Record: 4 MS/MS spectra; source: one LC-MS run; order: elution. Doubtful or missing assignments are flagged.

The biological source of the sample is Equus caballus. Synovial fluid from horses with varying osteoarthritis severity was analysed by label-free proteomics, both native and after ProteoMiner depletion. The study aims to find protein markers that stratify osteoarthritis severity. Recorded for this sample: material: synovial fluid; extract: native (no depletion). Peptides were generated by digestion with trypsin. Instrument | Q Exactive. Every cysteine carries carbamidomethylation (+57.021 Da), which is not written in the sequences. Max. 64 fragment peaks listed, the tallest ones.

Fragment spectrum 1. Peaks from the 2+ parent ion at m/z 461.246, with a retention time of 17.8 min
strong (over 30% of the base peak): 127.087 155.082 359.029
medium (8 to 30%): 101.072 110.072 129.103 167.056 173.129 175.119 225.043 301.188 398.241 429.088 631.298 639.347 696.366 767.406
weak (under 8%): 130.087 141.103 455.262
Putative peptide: GPAGPSGPPGK
Estimated probability: 99%
Competing matches: none found
Chemical formula: C40H64N12O13
Cleavages seen: 6 of 10
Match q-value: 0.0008
Peak identities:
- 301.188: y3
- 398.241: y4
- 455.262: y5
- 639.347: y7
- 696.366: y8
- 767.406: y9
- 155.082: b2
- 129.103: y1-H2O
- 130.087: y1-NH3
- 127.087: a2

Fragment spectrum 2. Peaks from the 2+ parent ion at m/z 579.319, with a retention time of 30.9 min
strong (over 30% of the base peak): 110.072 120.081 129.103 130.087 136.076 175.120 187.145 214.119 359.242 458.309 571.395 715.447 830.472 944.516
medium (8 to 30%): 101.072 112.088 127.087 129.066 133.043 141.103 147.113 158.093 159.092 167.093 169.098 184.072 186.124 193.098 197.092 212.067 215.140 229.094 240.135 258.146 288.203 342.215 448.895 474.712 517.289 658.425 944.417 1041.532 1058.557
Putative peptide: VNNDGSLVALR
Estimated probability: 99%
Competing matches: none found
Chemical formula: C48H84N16O17
Cleavages seen: 10 of 10
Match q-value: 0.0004
Peak identities:
- 175.120: y1
- 288.203: y2
- 359.242: y3
- 458.309: y4
- 571.395: y5
- 658.425: y6
- 715.447: y7
- 830.472: y8
- 944.516: y9
- 1058.557: y10
- 214.119: b2
- 158.093: y1-NH3
- 342.215: y3-NH3
- 1041.532: y10-NH3
- 197.092: b2-NH3
- 186.124: a2
- 229.094: internal NN
- 240.135: internal GSL-H2O
- 258.146: internal GSL
- 112.088: imm R-NH3

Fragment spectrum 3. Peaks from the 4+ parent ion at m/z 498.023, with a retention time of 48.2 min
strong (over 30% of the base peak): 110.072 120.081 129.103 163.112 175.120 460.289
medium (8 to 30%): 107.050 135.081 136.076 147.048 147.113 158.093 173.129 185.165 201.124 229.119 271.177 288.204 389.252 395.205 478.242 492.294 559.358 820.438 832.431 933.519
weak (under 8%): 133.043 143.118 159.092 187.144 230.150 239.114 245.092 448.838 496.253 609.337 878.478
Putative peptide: unassigned

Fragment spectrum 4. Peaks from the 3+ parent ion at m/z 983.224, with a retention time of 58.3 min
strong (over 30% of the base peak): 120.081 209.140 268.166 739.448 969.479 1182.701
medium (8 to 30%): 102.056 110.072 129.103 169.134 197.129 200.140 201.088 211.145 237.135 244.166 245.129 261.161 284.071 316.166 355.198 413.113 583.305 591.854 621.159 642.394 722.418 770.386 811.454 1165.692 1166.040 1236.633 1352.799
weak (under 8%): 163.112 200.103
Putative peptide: HVSLEGFAQPVAVFLGIPFAKPPLGSLR
Estimated probability: 90%
Competing matches: none found
Chemical formula: C141H219N35O34
Cleavages seen: 9 of 27
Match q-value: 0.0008
Peak identities:
- 642.394: y6
- 739.448: y7
- 1182.701: y11
- 591.854: y11++
- 1352.799: y13
- 237.135: b2
- 770.386: b7
- 969.479: b9
- 583.305: b11++
- 1236.633: b12
- 722.418: y7-NH3
- 209.140: a2
- 169.134: internal PV-CO
- 197.129: internal PV
- 200.103: internal AQ
- 200.140: internal AK
- 211.145: internal IP
- 245.129: internal PF
- 261.161: internal FL
- 268.166: internal PVA
- 316.166: internal PFA
- 355.198: internal PLGS
- 102.056: imm E
- 110.072: imm H
- 120.081: imm F